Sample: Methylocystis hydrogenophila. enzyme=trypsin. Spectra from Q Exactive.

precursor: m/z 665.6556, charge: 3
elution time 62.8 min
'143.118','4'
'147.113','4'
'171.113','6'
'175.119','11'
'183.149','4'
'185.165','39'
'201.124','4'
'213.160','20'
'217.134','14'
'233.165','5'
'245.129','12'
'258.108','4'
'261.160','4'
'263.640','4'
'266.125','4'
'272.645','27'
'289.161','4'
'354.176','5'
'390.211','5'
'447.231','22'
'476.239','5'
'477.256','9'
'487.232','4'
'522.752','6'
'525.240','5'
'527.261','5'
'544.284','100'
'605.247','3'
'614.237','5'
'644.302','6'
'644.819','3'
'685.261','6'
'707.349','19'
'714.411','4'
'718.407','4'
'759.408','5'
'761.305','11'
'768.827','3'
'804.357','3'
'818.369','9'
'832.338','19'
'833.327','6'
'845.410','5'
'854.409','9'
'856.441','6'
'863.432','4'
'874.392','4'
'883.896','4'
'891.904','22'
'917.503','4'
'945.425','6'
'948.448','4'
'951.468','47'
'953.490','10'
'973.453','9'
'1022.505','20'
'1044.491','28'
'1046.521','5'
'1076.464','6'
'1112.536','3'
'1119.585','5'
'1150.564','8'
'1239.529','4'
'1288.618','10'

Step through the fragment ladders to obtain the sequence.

A neutral mass of 1993.945 Da follows from the precursor at m/z 665.6556 with charge 3+.

In the y series, reading runs from the C-terminus and begins at water plus a proton (19.018):
y1 175.119: +156.101 = R
y ion 289.161: +114.042 = tentatively N, or G + G
y ion 390.211: +101.050 = T
y ion 447.231: +57.020 = G
y ion 544.284: +97.053 = P
y ion 707.349: +163.065 = Y
y ion 854.409: +147.060 = F
y ion 951.468: +97.059 = P
y ion 1022.505: +71.037 = A
y ion 1150.564: +128.059 = Q
Between the last y ion and the whole peptide (MH+): 844.39 = a stretch of undetermined residues

b series, read from the N-terminus, beginning at a proton (1.007):
b2 213.160: +212.153 = a gap, perhaps L/I + V
b ion 973.453: +760.293 = a stretch of undetermined residues
b ion 1044.491: +71.038 = A
b ion 1288.618: +244.127 = a gap, perhaps F + P, or L/I + M

Given the precursor mass, the b ion at 213.160 and the y ion at 1150.564 break bonds that are 632.24 apart: a stretch of undetermined residues

These singly charged ions give only part of the sequence: [212.153 Da][632.24 Da]QAPFYPGT[114.042 Da]R.

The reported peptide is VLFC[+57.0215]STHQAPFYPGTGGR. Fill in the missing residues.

VL weighs 212.152, for the gap of 212.153.
FC[+57.0215]STH weighs 632.238, for the gap of 632.24.
GG weighs 114.043, for the gap of 114.042.
The whole peptide comes to 1993.947 Da, against 1993.945 measured.

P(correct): 0.99
Assignments: y1 at 175.12, a2 at 185.17, b2 at 213.16, internal PF-28 at 217.13, internal LF-28 at 233.17, internal PF at 245.13, internal LF at 261.16, y6-18^2+ at 263.64, internal HQ at 266.13, y6^2+ at 272.65, y3 at 289.16, y7^2+ at 354.18, y4 at 390.21, y5 at 447.23, y9^2+ at 476.24, b8^2+ at 487.23, b9^2+ at 522.75, y6-17 at 527.26, y6 at 544.28, b11^2+ at 644.82, y7 at 707.35, y15^2+ at 818.37, y8 at 854.41, y16^2+ at 891.90, y17^2+ at 948.45, y9 at 951.47, b8 at 973.45, y10 at 1022.51, b9 at 1044.49, y11 at 1150.56, b11 at 1288.62